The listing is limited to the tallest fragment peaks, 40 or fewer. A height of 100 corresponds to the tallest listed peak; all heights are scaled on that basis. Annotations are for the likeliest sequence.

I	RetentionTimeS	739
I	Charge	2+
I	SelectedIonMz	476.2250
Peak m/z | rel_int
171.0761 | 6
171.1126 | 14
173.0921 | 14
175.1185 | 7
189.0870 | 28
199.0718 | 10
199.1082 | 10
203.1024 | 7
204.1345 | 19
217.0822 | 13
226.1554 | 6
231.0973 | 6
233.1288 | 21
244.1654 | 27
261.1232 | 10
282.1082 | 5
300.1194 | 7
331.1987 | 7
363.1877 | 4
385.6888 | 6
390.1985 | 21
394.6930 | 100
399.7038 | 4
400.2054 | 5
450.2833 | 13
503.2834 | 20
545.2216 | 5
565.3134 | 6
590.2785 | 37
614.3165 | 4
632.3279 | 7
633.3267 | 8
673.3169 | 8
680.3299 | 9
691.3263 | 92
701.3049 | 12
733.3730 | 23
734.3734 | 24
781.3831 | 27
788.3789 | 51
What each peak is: 394.6930 = y8++; 691.3263 = y7; 788.3789 = y8; 590.2785 = y6; 189.0870 = int TD-CO; 244.1654 = y2; 233.1288 = a2; 171.1126 = int PT-CO; 217.0822 = int TD; 261.1232 = b2; 199.0718 = int TD-H2O; 199.1082 = int PT; 673.3169 = y7-H2O; 331.1987 = y3; 226.1554 = y2-H2O; 385.6888 = y8-H2O++; 545.2216 = int PTDGSS
Sequence: YPTDGSSPK (almost certain, 99%)
Calculated monoisotopic mass: 950.4345 Da; Cleavages seen: 5 of 8; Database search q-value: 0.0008; Order taken from the database: D4-S6, P8-K9

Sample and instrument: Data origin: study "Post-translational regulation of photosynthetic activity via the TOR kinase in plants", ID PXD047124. Species: Nicotiana benthamiana. The proteins were cleaved with trypsin. Instrument and fragmentation method: Q Exactive, HCD.